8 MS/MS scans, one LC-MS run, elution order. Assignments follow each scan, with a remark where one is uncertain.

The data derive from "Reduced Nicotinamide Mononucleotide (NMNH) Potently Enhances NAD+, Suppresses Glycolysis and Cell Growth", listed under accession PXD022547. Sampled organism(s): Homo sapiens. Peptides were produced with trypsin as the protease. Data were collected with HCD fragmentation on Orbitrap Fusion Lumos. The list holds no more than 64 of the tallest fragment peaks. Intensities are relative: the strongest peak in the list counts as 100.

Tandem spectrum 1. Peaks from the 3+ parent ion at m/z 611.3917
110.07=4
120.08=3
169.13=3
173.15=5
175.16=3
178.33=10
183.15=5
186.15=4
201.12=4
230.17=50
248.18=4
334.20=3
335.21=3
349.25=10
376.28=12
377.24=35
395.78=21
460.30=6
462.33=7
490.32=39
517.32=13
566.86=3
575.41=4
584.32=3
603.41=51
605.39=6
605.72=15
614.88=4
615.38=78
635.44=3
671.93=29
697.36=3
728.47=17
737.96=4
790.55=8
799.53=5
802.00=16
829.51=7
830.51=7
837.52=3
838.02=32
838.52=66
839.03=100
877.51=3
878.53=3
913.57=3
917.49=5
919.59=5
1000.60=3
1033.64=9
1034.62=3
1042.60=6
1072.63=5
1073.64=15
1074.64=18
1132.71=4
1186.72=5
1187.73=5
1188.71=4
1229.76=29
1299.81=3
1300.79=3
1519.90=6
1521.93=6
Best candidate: (tmt)-FILPVNEGK(tmt)K(tmt) (high, 99%)
Molecular formula: C78[13C]12H149N16[15N]3O20; Precursor neutral mass: 1831.153 Da
What each peak is:
110.07=4 n/a
120.08=3 imm. F
169.13=3 n/a
173.15=5 n/a
175.16=3 n/a
178.33=10 n/a
183.15=5 n/a
186.15=4 n/a
201.12=4 n/a
230.17=50 intact tag
248.18=4 n/a
334.20=3 n/a
335.21=3 n/a
349.25=10 a1
376.28=12 y1
377.24=35 b1
395.78=21 y3++
460.30=6 y4++
462.33=7 a2
490.32=39 b2
517.32=13 y5++
566.86=3 y6++
575.41=4 a3
584.32=3 n/a
603.41=51 b3
605.39=6 p-H2O+++
605.72=15 p-NH3+++
614.88=4 n/a
615.38=78 y7++
635.44=3 n/a
671.93=29 y8++
697.36=3 n/a
728.47=17 y9++
737.96=4 n/a
790.55=8 y3
799.53=5 b5
802.00=16 n/a
829.51=7 n/a
830.51=7 n/a
837.52=3 n/a
838.02=32 n/a
838.52=66 n/a
839.03=100 n/a
877.51=3 n/a
878.53=3 n/a
913.57=3 b6
917.49=5 n/a
919.59=5 y4
1000.60=3 n/a
1033.64=9 y5
1034.62=3 n/a
1042.60=6 b7
1072.63=5 n/a
1073.64=15 n/a
1074.64=18 n/a
1132.71=4 y6
1186.72=5 n/a
1187.73=5 n/a
1188.71=4 n/a
1229.76=29 y7
1299.81=3 n/a
1300.79=3 n/a
1519.90=6 n/a
1521.93=6 n/a

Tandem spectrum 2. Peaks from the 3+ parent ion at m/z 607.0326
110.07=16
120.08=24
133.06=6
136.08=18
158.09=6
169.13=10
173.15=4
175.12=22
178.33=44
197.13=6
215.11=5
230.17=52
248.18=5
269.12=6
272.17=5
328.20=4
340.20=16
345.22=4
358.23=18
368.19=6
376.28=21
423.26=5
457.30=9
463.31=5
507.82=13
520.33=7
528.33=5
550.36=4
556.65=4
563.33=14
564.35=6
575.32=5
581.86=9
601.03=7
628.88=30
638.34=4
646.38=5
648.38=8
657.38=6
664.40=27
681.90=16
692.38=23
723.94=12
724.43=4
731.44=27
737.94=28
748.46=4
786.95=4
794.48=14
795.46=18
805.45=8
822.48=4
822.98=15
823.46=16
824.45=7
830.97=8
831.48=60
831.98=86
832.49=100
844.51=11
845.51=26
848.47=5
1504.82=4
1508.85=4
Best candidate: (tmt)-QVAEK(tmt)LEAFLGR (high, 99%)
Molecular formula: C77[13C]8H141N19[15N]2O22; Precursor neutral mass: 1818.076 Da
What each peak is:
110.07=16 n/a
120.08=24 imm. F
133.06=6 n/a
136.08=18 n/a
158.09=6 y1-NH3
169.13=10 n/a
173.15=4 n/a
175.12=22 y1
178.33=44 n/a
197.13=6 n/a
215.11=5 y2-NH3
230.17=52 intact tag
248.18=5 n/a
269.12=6 n/a
272.17=5 n/a
328.20=4 y3-NH3
340.20=16 n/a
345.22=4 y3
358.23=18 b1
368.19=6 n/a
376.28=21 n/a
423.26=5 n/a
457.30=9 b2
463.31=5 n/a
507.82=13 b5++
520.33=7 n/a
528.33=5 b3
550.36=4 n/a
556.65=4 n/a
563.33=14 y5
564.35=6 b6++
575.32=5 n/a
581.86=9 y8++
601.03=7 p-H2O+++
628.88=30 b7++
638.34=4 n/a
646.38=5 y9++
648.38=8 n/a
657.38=6 b4
664.40=27 b8++
681.90=16 y10++
692.38=23 y6
723.94=12 n/a
724.43=4 n/a
731.44=27 y11++
737.94=28 b9++
748.46=4 n/a
786.95=4 n/a
794.48=14 b10++
795.46=18 n/a
805.45=8 y7
822.48=4 n/a
822.98=15 b11++
823.46=16 n/a
824.45=7 n/a
830.97=8 n/a
831.48=60 n/a
831.98=86 n/a
832.49=100 n/a
844.51=11 n/a
845.51=26 n/a
848.47=5 n/a
1504.82=4 n/a
1508.85=4 n/a

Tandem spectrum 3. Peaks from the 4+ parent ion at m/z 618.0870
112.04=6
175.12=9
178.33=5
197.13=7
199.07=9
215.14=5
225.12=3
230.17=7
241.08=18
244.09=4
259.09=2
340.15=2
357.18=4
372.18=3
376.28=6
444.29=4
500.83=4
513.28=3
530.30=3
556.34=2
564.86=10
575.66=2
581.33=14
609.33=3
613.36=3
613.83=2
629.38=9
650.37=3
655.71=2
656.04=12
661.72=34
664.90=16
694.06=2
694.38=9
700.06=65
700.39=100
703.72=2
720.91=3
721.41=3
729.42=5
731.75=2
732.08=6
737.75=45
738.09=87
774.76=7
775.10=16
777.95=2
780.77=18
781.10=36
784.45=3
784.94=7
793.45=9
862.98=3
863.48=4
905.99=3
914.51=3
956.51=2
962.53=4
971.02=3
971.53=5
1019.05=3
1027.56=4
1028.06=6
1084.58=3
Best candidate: (ac)-SELDQLRQEAEQLK(tmt)NQIR (high, 99%)
Molecular formula: C101[13C]4H178N31[15N]O36; Precursor neutral mass: 2468.319 Da
What each peak is:
112.04=6 n/a
175.12=9 y1
178.33=5 n/a
197.13=7 n/a
199.07=9 n/a
215.14=5 n/a
225.12=3 n/a
230.17=7 intact tag
241.08=18 b2-H2O
244.09=4 internal DQ
259.09=2 b2
340.15=2 n/a
357.18=4 internal LDQ
372.18=3 b3
376.28=6 n/a
444.29=4 y5++
500.83=4 y6++
513.28=3 y4-NH3
530.30=3 y4
556.34=2 y7-NH3++
564.86=10 y7++
575.66=2 n/a
581.33=14 y12+++
609.33=3 n/a
613.36=3 n/a
613.83=2 p-NH3++++
629.38=9 y8++
650.37=3 n/a
655.71=2 n/a
656.04=12 n/a
661.72=34 y14+++
664.90=16 y9++
694.06=2 n/a
694.38=9 n/a
700.06=65 y15+++
700.39=100 y15+++ isotope
703.72=2 n/a
720.91=3 y10-NH3++
721.41=3 y10-NH3++ isotope
729.42=5 y10++
731.75=2 n/a
732.08=6 n/a
737.75=45 y16+++
738.09=87 y16+++ isotope
774.76=7 n/a
775.10=16 n/a
777.95=2 n/a
780.77=18 y17+++
781.10=36 y17+++ isotope
784.45=3 y11-H2O++
784.94=7 y11-NH3++
793.45=9 y11++
862.98=3 y12-NH3++
863.48=4 y12-NH3++ isotope
905.99=3 n/a
914.51=3 n/a
956.51=2 n/a
962.53=4 n/a
971.02=3 n/a
971.53=5 n/a
1019.05=3 n/a
1027.56=4 n/a
1028.06=6 n/a
1084.58=3 n/a

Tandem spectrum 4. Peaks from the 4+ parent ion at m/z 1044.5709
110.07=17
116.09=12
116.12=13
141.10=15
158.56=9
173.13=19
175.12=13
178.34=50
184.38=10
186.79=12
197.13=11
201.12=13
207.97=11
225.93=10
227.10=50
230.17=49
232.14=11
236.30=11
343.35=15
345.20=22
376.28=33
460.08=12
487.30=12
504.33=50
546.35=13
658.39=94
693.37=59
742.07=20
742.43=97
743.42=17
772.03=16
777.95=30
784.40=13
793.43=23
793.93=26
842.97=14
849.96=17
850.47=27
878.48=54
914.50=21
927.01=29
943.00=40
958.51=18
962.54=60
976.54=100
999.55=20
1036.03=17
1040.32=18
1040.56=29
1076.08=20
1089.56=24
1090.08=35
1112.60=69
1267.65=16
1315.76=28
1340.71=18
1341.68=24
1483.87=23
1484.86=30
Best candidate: (tmt)-DLEWVERLDVTLGPVPEIGGSEAPAPQNK(tmt)DQK(tmt) (fairly high, 90%)
Molecular formula: C177[13C]12H303N44[15N]3O58; Precursor neutral mass: 4174.254 Da
What each peak is:
110.07=17 n/a
116.09=12 n/a
116.12=13 n/a
141.10=15 n/a
158.56=9 n/a
173.13=19 internal VT-CO
175.12=13 n/a
178.34=50 n/a
184.38=10 n/a
186.79=12 n/a
197.13=11 internal PV
201.12=13 internal VT
207.97=11 n/a
225.93=10 n/a
227.10=50 internal PE
230.17=49 intact tag
232.14=11 n/a
236.30=11 n/a
343.35=15 n/a
345.20=22 b1
376.28=33 y1
460.08=12 n/a
487.30=12 y2-NH3
504.33=50 y2
546.35=13 n/a
658.39=94 y7++
693.37=59 b9++
742.07=20 y17+++
742.43=97 y9++
743.42=17 n/a
772.03=16 n/a
777.95=30 y10++
784.40=13 n/a
793.43=23 b11++
793.93=26 b11++ isotope
842.97=14 n/a
849.96=17 b12++
850.47=27 n/a
878.48=54 b13++
914.50=21 y13++
927.01=29 b14++
943.00=40 y14++
958.51=18 n/a
962.54=60 n/a
976.54=100 b15++
999.55=20 y15++
1036.03=17 n/a
1040.32=18 p-NH3++++
1040.56=29 n/a
1076.08=20 n/a
1089.56=24 n/a
1090.08=35 n/a
1112.60=69 y17++
1267.65=16 n/a
1315.76=28 y7
1340.71=18 n/a
1341.68=24 n/a
1483.87=23 y9
1484.86=30 n/a

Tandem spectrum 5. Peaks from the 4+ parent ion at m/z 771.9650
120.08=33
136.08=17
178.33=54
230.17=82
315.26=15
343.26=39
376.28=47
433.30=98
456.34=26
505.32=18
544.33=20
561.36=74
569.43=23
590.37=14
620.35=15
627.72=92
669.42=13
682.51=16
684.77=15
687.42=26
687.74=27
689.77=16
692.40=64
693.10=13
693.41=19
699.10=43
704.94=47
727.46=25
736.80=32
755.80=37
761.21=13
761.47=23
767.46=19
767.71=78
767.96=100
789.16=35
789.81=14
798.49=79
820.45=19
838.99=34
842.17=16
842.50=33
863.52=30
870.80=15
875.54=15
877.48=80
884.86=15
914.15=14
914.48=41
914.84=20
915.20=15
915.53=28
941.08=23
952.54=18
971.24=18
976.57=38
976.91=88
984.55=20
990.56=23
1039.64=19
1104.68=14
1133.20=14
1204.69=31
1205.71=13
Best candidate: (tmt)-LLLLAGVDRLDK(tmt)DLTIGQMQGK(tmt) (high, 99%)
Molecular formula: C129[13C]12H245N32[15N]3O38S; Precursor neutral mass: 3083.831 Da
What each peak is:
120.08=33 n/a
136.08=17 n/a
178.33=54 n/a
230.17=82 intact tag
315.26=15 a1
343.26=39 b1
376.28=47 y1
433.30=98 y2
456.34=26 b2
505.32=18 n/a
544.33=20 y3-NH3
561.36=74 y3
569.43=23 b3
590.37=14 n/a
620.35=15 n/a
627.72=92 b13+++
669.42=13 n/a
682.51=16 b4
684.77=15 n/a
687.42=26 internal K(tmt)DLT
687.74=27 y14+++
689.77=16 n/a
692.40=64 y4
693.10=13 n/a
693.41=19 n/a
699.10=43 b15+++
704.94=47 b11++
727.46=25 n/a
736.80=32 b16+++
755.80=37 b17+++
761.21=13 n/a
761.47=23 n/a
767.46=19 p-H2O++++
767.71=78 p-NH3++++
767.96=100 p-NH3++++ isotope
789.16=35 n/a
789.81=14 n/a
798.49=79 b18+++
820.45=19 y5
838.99=34 y11++
842.17=16 b19+++
842.50=33 b19+++ isotope
863.52=30 n/a
870.80=15 n/a
875.54=15 n/a
877.48=80 y6
884.86=15 b20+++
914.15=14 n/a
914.48=41 n/a
914.84=20 n/a
915.20=15 n/a
915.53=28 n/a
941.08=23 b13++
952.54=18 n/a
971.24=18 n/a
976.57=38 n/a
976.91=88 n/a
984.55=20 n/a
990.56=23 y7
1039.64=19 b15-NH3++
1104.68=14 b16++
1133.20=14 b17++
1204.69=31 y9
1205.71=13 n/a

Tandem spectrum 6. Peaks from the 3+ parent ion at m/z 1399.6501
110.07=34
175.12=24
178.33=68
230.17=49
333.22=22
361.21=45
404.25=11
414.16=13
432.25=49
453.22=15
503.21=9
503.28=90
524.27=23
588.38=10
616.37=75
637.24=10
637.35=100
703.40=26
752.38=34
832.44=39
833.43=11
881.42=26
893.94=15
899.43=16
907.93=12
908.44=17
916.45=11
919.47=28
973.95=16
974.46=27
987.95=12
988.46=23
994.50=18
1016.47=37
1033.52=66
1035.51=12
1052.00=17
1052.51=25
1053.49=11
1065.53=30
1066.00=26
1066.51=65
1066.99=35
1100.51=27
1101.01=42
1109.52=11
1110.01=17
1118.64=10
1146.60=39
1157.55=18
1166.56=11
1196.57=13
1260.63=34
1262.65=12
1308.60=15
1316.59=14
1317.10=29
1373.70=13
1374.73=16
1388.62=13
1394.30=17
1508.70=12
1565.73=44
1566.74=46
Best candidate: (tmt)-MAAISESNINLC(cam)GSHC(cam)GVSIGEDGPSQMALEDLAMFR (high, 99%)
Molecular formula: C171[13C]4H283N48[15N]O60S5; Precursor neutral mass: 4195.928 Da
What each peak is:
110.07=34 imm. H
175.12=24 y1
178.33=68 n/a
230.17=49 intact tag
333.22=22 a1
361.21=45 b1
404.25=11 a2
414.16=13 n/a
432.25=49 b2
453.22=15 y3
503.21=9 n/a
503.28=90 b3
524.27=23 y4
588.38=10 a4
616.37=75 b4
637.24=10 n/a
637.35=100 y5
703.40=26 b5
752.38=34 y6
832.44=39 b6
833.43=11 n/a
881.42=26 y7
893.94=15 n/a
899.43=16 b15-NH3++
907.93=12 b15++
908.44=17 b15++ isotope
916.45=11 n/a
919.47=28 b7
973.95=16 n/a
974.46=27 n/a
987.95=12 b16++
988.46=23 b16++ isotope
994.50=18 y8
1016.47=37 b17++
1033.52=66 b8
1035.51=12 n/a
1052.00=17 n/a
1052.51=25 n/a
1053.49=11 n/a
1065.53=30 y9
1066.00=26 b18++
1066.51=65 n/a
1066.99=35 n/a
1100.51=27 b19-H2O++
1101.01=42 b19-NH3++
1109.52=11 b19++
1110.01=17 n/a
1118.64=10 n/a
1146.60=39 b9
1157.55=18 b20-NH3++
1166.56=11 n/a
1196.57=13 y10
1260.63=34 b10
1262.65=12 n/a
1308.60=15 n/a
1316.59=14 b23++
1317.10=29 b23++ isotope
1373.70=13 b11
1374.73=16 n/a
1388.62=13 n/a
1394.30=17 n/a
1508.70=12 y13
1565.73=44 y14
1566.74=46 y14 isotope

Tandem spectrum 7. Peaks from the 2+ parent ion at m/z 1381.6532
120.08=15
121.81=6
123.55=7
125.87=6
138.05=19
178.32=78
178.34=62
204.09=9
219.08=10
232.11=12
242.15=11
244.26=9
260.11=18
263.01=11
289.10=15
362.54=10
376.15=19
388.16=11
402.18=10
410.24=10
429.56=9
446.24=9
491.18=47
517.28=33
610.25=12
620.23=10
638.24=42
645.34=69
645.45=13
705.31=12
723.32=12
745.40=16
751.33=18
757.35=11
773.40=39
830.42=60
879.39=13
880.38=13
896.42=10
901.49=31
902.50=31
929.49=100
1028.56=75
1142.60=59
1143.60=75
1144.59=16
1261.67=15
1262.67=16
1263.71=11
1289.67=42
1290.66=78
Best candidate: (tmt)-DTAQQGVVNFPYDDFIQC(cam)VMSV (fairly high, 90%)
Molecular formula: C119[13C]4H185N28[15N]O39S2; Precursor neutral mass: 2761.292 Da
What each peak is:
120.08=15 imm. F
121.81=6 n/a
123.55=7 n/a
125.87=6 n/a
138.05=19 n/a
178.32=78 n/a
178.34=62 n/a
204.09=9 n/a
219.08=10 n/a
232.11=12 n/a
242.15=11 n/a
244.26=9 n/a
260.11=18 n/a
263.01=11 n/a
289.10=15 n/a
362.54=10 n/a
376.15=19 internal PYD
388.16=11 n/a
402.18=10 internal IQC(cam)
410.24=10 n/a
429.56=9 n/a
446.24=9 b2
491.18=47 internal PYDD
517.28=33 b3
610.25=12 n/a
620.23=10 n/a
638.24=42 internal PYDDF
645.34=69 b4
645.45=13 n/a
705.31=12 y6-H2O
723.32=12 y6
745.40=16 a5
751.33=18 internal PYDDFI
757.35=11 n/a
773.40=39 b5
830.42=60 b6
879.39=13 n/a
880.38=13 n/a
896.42=10 n/a
901.49=31 a7
902.50=31 a7 isotope
929.49=100 b7
1028.56=75 b8
1142.60=59 b9
1143.60=75 b9 isotope
1144.59=16 n/a
1261.67=15 a10
1262.67=16 a10 isotope
1263.71=11 n/a
1289.67=42 b10
1290.66=78 n/a

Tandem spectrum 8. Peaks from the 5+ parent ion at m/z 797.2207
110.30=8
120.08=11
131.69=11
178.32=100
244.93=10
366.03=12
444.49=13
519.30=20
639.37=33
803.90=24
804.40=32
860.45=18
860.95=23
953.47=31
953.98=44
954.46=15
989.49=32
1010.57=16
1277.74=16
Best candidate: (tmt)-ILTVEDHYYEGGIGEAVSSAVVGEPGITVTHLAVNR (low, 60%)
Precursor neutral mass: 3981.067 Da
What each peak is:
110.30=8 n/a
120.08=11 n/a
131.69=11 n/a
178.32=100 n/a
244.93=10 n/a
366.03=12 n/a
444.49=13 n/a
519.30=20 b7++
639.37=33 y12++
803.90=24 b12++
804.40=32 b12++ isotope
860.45=18 b13++
860.95=23 b13++ isotope
953.47=31 b15++
953.98=44 b15++ isotope
954.46=15 n/a
989.49=32 n/a
1010.57=16 y9
1277.74=16 y12